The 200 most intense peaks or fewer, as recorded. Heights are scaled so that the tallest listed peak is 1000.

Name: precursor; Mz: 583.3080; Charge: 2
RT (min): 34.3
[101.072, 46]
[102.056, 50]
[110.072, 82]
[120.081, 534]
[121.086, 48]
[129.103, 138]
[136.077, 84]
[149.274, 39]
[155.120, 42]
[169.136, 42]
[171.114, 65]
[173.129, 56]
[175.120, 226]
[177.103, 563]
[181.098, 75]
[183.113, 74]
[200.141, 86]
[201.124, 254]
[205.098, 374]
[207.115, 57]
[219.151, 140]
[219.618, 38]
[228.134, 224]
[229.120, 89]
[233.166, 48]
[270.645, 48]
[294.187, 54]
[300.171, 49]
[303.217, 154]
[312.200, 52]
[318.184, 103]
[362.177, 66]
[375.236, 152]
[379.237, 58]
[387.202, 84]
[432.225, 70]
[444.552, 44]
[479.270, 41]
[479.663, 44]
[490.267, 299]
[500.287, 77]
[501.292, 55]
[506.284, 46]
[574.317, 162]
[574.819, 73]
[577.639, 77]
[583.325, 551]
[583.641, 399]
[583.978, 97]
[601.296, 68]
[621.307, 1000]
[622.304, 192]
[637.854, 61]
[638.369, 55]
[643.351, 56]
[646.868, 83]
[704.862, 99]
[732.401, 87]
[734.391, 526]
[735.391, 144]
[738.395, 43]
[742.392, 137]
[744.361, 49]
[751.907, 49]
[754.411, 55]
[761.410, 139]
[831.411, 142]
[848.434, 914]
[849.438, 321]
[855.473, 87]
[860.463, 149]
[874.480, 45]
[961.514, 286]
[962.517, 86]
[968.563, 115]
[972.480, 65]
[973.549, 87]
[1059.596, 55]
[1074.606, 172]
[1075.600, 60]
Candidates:
1) GFLNIMDTVR (99%)
Modified residues: none; Formula: C51H84N14O15S; Precursor mass error: +4.6 ppm; Explained intensity: 57%; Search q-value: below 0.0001; From protein: NAD dependent epimerase/dehydratase family (DEACI_1122, A0A8S0W7B4); Position in protein: 263-272; Protein's organism: Acididesulfobacillus acetoxydans; Precursor neutral mass: 1164.601 Da
What each peak is:
120.08,immonium F
121.09,immonium F+i
173.13,internal-TV-CO
175.12,y1
177.10,a2
183.11,internal-TV-H2O
200.14,internal-LN-CO
201.12,internal-TV
205.10,b2
228.13,internal-LN
300.17,b3-H2O
318.18,b3
375.24,y3
432.23,b4
490.27,y4
621.31,y5
622.30,y5+i
734.39,y6
735.39,y6+i
831.41,y7-NH3
848.43,y7
849.44,y7+i
961.51,y8
962.52,y8+i

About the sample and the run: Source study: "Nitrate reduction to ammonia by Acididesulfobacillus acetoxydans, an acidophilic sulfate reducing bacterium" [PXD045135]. This one is from Acididesulfobacillus acetoxydans. Recorded for this sample: strain: DSM 29876; material: cells; medium: anoxic basal medium with glycerol and yeast extract; time: mid-exponential phase; treatment: nitrate as electron acceptor (20 mM nitrate). Cleavage enzyme: trypsin. Precursors were fragmented using HCD; instrument: Orbitrap Exploris 480.